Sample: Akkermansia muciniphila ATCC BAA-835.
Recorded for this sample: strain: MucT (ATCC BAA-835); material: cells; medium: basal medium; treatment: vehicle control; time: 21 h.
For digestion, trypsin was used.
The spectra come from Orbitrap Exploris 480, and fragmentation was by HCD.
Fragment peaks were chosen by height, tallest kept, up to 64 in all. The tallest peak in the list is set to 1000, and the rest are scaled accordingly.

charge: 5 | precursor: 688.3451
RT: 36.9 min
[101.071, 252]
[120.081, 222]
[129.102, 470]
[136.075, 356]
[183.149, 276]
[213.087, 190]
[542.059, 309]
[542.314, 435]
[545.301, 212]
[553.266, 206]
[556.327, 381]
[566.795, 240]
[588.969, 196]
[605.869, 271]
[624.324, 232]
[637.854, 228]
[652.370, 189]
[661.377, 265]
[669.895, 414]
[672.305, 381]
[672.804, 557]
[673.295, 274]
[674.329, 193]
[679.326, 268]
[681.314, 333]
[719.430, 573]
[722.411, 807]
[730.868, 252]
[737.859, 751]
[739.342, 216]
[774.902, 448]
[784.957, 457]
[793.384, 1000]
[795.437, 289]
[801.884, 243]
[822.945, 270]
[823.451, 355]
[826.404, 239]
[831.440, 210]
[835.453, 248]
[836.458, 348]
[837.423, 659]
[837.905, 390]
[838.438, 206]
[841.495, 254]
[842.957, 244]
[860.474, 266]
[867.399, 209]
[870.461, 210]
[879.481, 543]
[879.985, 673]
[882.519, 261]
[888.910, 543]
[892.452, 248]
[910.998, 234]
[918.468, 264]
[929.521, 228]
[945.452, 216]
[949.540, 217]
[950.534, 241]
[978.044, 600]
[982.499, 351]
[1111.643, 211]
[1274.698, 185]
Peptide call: IDSRERYMKGLAQLCAQIQQTHQDASGSFR (90%)
Mods: none
Calculated monoisotopic mass: 3436.6728 Da
Observed mass: 3436.689 Da
Assignments:
739.342  y7
867.399  y8
681.314  y12^2
737.859  y13^2
801.884  y14^2
888.910  y16^2
945.452  y17^2
774.902  b13^2
831.440  b14^2
588.969  b15^3
918.468  b16^2
982.499  b17^2
672.305  y12-18^2
672.804  y12-17^2
101.071  imm Q
120.081  imm F
136.075  imm Y